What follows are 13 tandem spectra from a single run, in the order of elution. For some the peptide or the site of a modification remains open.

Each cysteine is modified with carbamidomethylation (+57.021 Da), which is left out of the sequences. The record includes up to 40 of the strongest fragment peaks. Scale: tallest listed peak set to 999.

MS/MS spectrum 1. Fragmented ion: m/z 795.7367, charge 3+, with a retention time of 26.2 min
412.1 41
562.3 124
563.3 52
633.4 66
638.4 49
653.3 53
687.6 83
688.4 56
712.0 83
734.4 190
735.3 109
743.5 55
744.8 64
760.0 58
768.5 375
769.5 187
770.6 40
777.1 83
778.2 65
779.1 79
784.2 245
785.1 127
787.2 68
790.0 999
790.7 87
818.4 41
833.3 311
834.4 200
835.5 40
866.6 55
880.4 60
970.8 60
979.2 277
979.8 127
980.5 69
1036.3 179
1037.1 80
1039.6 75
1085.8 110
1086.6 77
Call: QSVNPELEDGKQNIVTAGVN[+0.9840]GSK (fairly high, 85%)
Ions assigned: 412.1: b4-NH3 | 562.3: y6 | 563.3: y6 isotope | 633.4: y7 | 687.6: y14++ | 734.4: y8 | 735.3: y8 isotope | 744.8: y15++ | 777.1: b14++ | 790.0: parent-H2O+++ | 833.3: y9 | 834.4: y9 isotope | 880.4: b8-NH3 | 979.2: y19++ | 1036.3: y20++ | 1085.8: y21++

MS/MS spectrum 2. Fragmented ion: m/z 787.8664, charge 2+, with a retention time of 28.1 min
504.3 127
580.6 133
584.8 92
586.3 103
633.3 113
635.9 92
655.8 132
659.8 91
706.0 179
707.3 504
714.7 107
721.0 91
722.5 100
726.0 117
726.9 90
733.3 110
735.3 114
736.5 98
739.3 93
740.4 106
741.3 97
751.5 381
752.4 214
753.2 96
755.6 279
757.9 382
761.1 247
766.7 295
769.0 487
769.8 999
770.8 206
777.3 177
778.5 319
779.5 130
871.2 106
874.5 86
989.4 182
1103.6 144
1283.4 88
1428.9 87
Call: NDELNN[+0.9840]QLEDLEK (medium, 80%)
Ions assigned: 504.3: y4 | 586.3: b5 | 633.3: y5 | 778.5: parent-H2O++ | 874.5: y7 | 989.4: y8 | 1103.6: y9

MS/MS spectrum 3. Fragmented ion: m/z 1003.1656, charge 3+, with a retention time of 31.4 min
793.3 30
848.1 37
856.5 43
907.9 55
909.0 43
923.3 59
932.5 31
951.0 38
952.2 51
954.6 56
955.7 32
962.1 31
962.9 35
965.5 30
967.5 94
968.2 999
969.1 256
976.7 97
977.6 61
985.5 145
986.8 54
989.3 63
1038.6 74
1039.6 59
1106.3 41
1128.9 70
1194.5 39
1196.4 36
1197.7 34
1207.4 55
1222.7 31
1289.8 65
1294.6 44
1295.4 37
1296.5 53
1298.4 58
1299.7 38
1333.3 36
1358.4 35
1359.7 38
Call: DTGRPILEGVPYAGGTQTNN[+0.9840]GQYTIVER (low, 55%); DTGRPILEGVPYAGGTQTN[+0.9840]NGQYTIVER (very low, 10%)
Same sequence; the site is what is uncertain.
Ions assigned under the best match: 965.5: y8 | 976.7: y18-H2O++ | 985.5: y18++ | 1038.6: b10 | 1039.6: b10 isotope | 1194.5: y10

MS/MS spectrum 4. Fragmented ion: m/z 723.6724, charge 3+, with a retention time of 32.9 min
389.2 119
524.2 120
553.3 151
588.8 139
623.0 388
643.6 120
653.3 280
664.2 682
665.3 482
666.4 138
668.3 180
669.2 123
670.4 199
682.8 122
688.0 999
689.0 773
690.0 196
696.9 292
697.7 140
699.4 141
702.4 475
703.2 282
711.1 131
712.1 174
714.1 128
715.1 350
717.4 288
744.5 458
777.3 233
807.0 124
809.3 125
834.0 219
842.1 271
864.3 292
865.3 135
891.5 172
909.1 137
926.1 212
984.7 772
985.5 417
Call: SACSFDPEVAQLSIN[+0.9840]TICR (fairly high, 85%)
Ions assigned: 553.3: y9++ or b5 | 588.8: y10++ | 653.3: b12++ | 664.2: y5 | 668.3: b6 | 688.0: b13-H2O++ | 696.9: b13++ | 744.5: b14-H2O++ | 777.3: y6 | 809.3: y14++ | 864.3: y7 | 865.3: y7 isotope | 909.1: b17-H2O++ | 926.1: y16++

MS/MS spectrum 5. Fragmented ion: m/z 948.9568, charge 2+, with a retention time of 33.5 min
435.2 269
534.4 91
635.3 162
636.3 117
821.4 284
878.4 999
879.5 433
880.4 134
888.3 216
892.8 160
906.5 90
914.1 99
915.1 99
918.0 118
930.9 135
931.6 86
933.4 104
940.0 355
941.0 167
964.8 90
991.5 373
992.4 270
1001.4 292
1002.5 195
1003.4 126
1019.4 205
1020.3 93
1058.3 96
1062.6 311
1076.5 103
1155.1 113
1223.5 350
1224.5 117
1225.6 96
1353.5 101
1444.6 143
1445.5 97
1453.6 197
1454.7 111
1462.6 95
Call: unidentified

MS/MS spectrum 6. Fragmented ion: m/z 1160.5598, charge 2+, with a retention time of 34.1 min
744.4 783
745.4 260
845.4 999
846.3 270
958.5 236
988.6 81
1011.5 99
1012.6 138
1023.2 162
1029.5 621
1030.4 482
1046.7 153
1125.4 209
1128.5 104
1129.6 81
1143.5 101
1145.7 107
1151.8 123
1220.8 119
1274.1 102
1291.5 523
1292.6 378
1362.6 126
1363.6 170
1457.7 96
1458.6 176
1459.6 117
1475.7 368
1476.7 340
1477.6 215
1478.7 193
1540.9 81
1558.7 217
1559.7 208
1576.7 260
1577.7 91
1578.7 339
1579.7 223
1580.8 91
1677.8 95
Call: LDQN[+0.9840]GNVTWYVALTPEQADGK (medium, 70%); LDQNGN[+0.9840]VTWYVALTPEQADGK (very low, 15%)
Same sequence; the site is what is uncertain.
Ions assigned under the best match: 744.4: y7 | 745.4: y7 isotope | 845.4: y8 | 846.3: y8 isotope | 958.5: y9 | 1011.5: b9-H2O or y10-H2O | 1029.5: y10 or b9 | 1046.7: y19++ | 1128.5: y11 | 1129.6: y11 isotope | 1151.8: parent-H2O++ | 1291.5: y12 or b11 | 1362.6: b12 | 1457.7: b13-H2O | 1458.6: b13-NH3 | 1459.6: b13-NH3 isotope | 1475.7: b13 | 1476.7: b13 isotope | 1558.7: b14-H2O | 1576.7: b14 | 1577.7: b14 isotope | 1578.7: y14 | 1579.7: y14 isotope | 1677.8: y15

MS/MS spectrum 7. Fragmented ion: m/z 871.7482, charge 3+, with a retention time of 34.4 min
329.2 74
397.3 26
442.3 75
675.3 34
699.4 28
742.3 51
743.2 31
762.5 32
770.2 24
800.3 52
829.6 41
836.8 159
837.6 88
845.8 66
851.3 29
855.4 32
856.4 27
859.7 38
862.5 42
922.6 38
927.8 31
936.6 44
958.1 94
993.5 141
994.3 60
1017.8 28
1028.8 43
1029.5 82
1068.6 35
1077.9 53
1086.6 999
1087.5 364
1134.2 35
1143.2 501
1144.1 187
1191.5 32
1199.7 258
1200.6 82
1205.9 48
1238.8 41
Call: TNLIN[+0.9840]AAAGEREEWSDLYNNFGK (fairly high, 95%)
Ions assigned: 329.2: b3 | 442.3: b4 | 699.4: b7 | 829.6: y13++ | 855.4: y7 | 922.6: y15++ | 936.6: b17++ | 958.1: y16++ | 993.5: y17++ | 1086.6: y19++ | 1143.2: y20++ | 1199.7: y21++ | 1205.9: b21++

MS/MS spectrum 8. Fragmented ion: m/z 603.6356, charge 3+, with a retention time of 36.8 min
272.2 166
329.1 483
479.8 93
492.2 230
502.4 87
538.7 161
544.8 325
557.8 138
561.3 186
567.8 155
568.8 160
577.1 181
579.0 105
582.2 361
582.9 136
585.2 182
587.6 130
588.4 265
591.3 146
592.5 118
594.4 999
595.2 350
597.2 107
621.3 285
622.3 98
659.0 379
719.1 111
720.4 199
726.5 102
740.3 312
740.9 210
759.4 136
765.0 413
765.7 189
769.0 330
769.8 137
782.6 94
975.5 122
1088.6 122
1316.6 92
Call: SPGFEGIASELVEYGPR as its M+1 isotope (fairly high, 90%)
Ions assigned: 272.2: y2 | 329.1: y3 | 492.2: y4 | 544.8: b11++ | 585.2: b12-H2O++ | 594.4: b12++ | 621.3: y5 | 622.3: y5 isotope | 659.0: b13++ | 720.4: y6 | 740.3: b14++ | 759.4: b8 | 769.0: b15++ | 975.5: b10 | 1088.6: b11 | 1316.6: b13

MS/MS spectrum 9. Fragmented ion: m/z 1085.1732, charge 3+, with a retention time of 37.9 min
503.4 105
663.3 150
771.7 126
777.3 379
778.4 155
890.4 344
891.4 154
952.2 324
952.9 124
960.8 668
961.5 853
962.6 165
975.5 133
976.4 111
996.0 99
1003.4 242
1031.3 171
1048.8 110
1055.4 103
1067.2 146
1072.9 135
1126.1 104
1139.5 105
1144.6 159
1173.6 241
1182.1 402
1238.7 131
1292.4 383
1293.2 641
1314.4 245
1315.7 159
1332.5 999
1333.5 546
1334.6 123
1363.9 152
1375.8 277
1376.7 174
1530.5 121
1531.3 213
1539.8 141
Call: LTGAEAIDGFSNGVPDDEMACVIINCGGTLR as its M+1 isotope (fairly high, 90%)
Ions assigned: 503.4: y5 | 663.3: y6 | 777.3: y7 | 778.4: y7 isotope | 890.4: y8 | 891.4: y8 isotope | 960.8: y17++ or b19++ | 975.5: b10 | 996.0: b20++ | 1003.4: y9 | 1067.2: b21-H2O++ | 1139.5: y21++ | 1182.1: b23++ | 1238.7: b24++ | 1332.5: b14 | 1375.8: b26++ | 1539.8: b30++

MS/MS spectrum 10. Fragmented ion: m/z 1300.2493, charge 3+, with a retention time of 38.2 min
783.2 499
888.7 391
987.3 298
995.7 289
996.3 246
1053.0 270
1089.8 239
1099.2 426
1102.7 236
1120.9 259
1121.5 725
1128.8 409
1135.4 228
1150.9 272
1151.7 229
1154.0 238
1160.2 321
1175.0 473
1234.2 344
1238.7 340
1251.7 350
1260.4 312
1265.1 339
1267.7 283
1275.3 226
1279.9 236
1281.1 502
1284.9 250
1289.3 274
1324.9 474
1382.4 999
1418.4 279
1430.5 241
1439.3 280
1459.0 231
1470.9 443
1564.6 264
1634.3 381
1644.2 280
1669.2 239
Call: SLGSSEADCDLN[+0.9840]GDGTVDIVDLVYLQENMGVSHDSGK as its M+1 isotope (low, 60%); SLGSSEADCDLNGDGTVDIVDLVYLQEN[+0.9840]MGVSHDSGK as its M+1 isotope (very low, 25%)
Ions assigned under the best match: 996.3: y18++ | 1089.8: y30+++ | 1135.4: b11 | 1238.7: y23++ | 1324.9: y25++ | 1382.4: y26++ | 1564.6: y14 | 1669.2: y31++ or b32-H2O++

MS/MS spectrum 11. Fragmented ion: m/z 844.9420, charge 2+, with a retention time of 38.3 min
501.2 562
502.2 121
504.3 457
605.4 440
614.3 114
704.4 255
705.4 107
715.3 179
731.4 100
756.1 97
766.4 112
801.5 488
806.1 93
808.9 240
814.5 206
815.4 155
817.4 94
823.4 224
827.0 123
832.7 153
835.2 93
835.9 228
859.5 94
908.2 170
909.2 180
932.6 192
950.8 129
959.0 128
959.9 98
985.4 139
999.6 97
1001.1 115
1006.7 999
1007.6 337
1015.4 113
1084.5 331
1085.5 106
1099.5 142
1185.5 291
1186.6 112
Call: N[+0.9840]LLDDGQDIVTPLFK (low, 50%); NLLDDGQ[+0.9840]DIVTPLFK (very low, 35%)
Same sequence; the site is what is uncertain.
Ions assigned under the best match: 504.3: y4 | 605.4: y5 | 704.4: y6 | 705.4: y6 isotope | 817.4: y7 | 835.9: parent-H2O++ | 932.6: y8 | 985.4: b9 | 1084.5: b10 | 1085.5: b10 isotope | 1185.5: b11 | 1186.6: b11 isotope

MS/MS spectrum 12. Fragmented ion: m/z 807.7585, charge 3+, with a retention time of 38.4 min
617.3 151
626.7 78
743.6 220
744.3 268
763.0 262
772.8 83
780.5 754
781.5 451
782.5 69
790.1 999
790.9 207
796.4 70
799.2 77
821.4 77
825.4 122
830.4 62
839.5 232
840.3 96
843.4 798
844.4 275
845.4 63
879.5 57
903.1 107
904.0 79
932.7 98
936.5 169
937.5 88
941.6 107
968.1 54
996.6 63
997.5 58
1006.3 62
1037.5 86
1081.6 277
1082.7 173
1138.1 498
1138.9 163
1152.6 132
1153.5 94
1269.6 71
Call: IQGIGAGFVPDTLN[+0.9840]TGVYDEIIK (fairly high, 90%)
Ions assigned: 617.3: y5 | 743.6: b15++ | 744.3: b8 | 763.0: b16-H2O++ | 780.5: y6 | 781.5: y6 isotope | 790.1: y14++ | 821.4: b17++ | 825.4: b9-H2O | 830.4: y15-H2O++ | 839.5: y15++ | 843.4: b9 | 844.4: b9 isotope | 879.5: y7 | 903.1: b18++ | 936.5: y8 | 937.5: y8 isotope | 941.6: y17++ | 968.1: y18-H2O++ | 996.6: y19-H2O++ | 1037.5: y9 | 1081.6: b21++ or y21-H2O++ | 1138.1: b22++ | 1152.6: y10 | 1153.5: y10 isotope | 1269.6: b13

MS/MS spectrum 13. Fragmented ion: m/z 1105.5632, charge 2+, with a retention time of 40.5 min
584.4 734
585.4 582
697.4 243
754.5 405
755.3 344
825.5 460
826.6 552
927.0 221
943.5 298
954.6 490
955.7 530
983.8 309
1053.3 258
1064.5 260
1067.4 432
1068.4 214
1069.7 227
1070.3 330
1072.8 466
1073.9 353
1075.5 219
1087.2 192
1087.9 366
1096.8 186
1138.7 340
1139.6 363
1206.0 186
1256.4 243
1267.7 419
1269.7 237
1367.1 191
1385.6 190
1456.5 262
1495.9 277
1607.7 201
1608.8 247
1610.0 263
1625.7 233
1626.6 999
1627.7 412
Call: DELNNEN[+0.9840]LEALEAGLPNLLK (low, 60%); DELNN[+0.9840]ENLEALEAGLPNLLK (very low, 20%); DELN[+0.9840]NENLEALEAGLPNLLK (very low, 15%)
Same sequence; the site is what is uncertain.
Ions assigned under the best match: 584.4: y5 | 697.4: y6 | 754.5: y7 | 825.5: y8 | 927.0: y17++ | 943.5: b8 | 954.6: y9 | 983.8: y18++ | 1096.8: parent-H2O++ | 1138.7: y11 | 1256.4: b11 | 1267.7: y12 | 1385.6: b12 | 1456.5: b13 | 1495.9: y14 | 1608.8: b15-H2O | 1610.0: b15-H2O isotope | 1626.6: b15 | 1627.7: b15 isotope

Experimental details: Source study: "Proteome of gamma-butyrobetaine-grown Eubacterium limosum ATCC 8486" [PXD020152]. Source organism: Eubacterium limosum. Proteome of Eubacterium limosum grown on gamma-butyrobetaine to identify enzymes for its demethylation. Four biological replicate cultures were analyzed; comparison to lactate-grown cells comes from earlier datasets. Sample details: strain: ATCC 8486; genome: CP019962.1; material: cells; treatment: gamma-butyrobetaine as growth substrate; dose: 50 mM; medium: defined anaerobic low salt medium. Enzyme: trypsin. The instrument was Orbitrap Fusion. Fragment m/z values are accurate only to about 0.5.